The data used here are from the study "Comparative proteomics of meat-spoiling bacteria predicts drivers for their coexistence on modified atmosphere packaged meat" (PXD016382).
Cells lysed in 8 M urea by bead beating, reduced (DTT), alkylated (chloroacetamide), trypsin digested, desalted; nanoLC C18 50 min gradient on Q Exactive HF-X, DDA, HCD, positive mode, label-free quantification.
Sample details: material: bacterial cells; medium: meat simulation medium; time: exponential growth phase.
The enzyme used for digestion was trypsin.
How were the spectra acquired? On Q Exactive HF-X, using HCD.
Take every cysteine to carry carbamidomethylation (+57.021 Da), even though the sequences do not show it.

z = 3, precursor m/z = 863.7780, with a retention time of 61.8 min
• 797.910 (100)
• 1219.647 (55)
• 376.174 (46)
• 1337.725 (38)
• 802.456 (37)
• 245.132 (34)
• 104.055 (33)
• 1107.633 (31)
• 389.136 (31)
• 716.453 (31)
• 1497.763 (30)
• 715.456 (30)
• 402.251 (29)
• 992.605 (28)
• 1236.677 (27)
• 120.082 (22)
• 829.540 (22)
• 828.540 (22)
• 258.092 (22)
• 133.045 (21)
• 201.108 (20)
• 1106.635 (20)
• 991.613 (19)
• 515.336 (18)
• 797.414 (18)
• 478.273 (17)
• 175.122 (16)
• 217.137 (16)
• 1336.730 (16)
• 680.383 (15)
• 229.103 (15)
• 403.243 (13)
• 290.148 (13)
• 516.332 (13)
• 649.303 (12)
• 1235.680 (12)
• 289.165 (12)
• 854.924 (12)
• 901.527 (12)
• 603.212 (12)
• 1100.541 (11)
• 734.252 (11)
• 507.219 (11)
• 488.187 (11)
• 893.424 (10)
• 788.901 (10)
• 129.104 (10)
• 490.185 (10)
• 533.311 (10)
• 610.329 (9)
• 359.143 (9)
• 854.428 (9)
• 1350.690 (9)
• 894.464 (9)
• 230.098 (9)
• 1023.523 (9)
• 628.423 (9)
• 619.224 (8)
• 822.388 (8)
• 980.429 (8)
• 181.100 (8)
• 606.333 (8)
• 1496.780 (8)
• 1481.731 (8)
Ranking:
1. GGSHSDAPIAFQEFMIVPVGAPSFK (90%)
Molecular formula: C119H177N29O34S; Monoisotopic mass: 2588.2733 Da; Precursor error: +15.0 ppm; Share of listed intensity explained: 14%; Cleavages seen: 7 of 24; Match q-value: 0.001; Specificity: one end was not made by the enzyme; Stretches of unproven order: G1-I9, F11-E13, F14-I16, P18-V19, G20-A21, P22-K25
Assignments: 478.27 = y4, 606.33 = y6, 802.46 = y8, 901.53 = y9, 822.39 = b9, 893.42 = b10, 649.30 = b13^2, 129.10 = y1-18, 104.06 = M immonium, 120.08 = F immonium